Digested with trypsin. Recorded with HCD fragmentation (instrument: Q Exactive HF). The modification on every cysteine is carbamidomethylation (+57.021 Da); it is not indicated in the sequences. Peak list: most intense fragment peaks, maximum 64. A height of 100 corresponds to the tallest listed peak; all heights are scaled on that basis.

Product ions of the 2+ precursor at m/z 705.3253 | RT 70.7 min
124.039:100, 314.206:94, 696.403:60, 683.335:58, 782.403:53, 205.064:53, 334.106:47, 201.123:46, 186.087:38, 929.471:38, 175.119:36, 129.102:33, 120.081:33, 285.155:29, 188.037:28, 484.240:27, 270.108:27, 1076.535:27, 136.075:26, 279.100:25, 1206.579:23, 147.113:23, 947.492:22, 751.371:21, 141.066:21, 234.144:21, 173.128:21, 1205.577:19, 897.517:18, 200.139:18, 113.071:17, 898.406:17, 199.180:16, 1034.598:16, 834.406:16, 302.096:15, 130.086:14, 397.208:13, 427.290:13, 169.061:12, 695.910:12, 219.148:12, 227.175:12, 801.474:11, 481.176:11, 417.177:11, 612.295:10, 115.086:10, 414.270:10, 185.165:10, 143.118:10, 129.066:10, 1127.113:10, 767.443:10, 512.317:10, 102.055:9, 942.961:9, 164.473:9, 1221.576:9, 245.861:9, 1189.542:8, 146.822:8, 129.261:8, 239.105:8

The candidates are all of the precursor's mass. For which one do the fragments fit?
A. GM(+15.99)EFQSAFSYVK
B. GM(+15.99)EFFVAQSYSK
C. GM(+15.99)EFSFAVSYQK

B, i.e. GM(+15.99)EFFVAQSYSK. Matches (b and y ions) = 7 for A, 13 for B and 7 for C.

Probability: 99%
Marked peaks: 102.055 = immonium E, 120.081 = immonium F, 129.102 = y1-H2O, 130.086 = y1-NH3, 136.075 = immonium Y, 141.066 = b2-CH4SO, 147.113 = y1, 205.064 = b2, 234.144 = y2, 270.108 = b3-CH4SO, 334.106 = b3, 397.208 = y3, 417.177 = b4-CH4SO, 481.176 = b4, 484.240 = y4, 612.295 = y5, 683.335 = y6, 782.403 = y7, 929.471 = y8, 1076.535 = y9, 1205.577 = y10, 1206.579 = y10 13C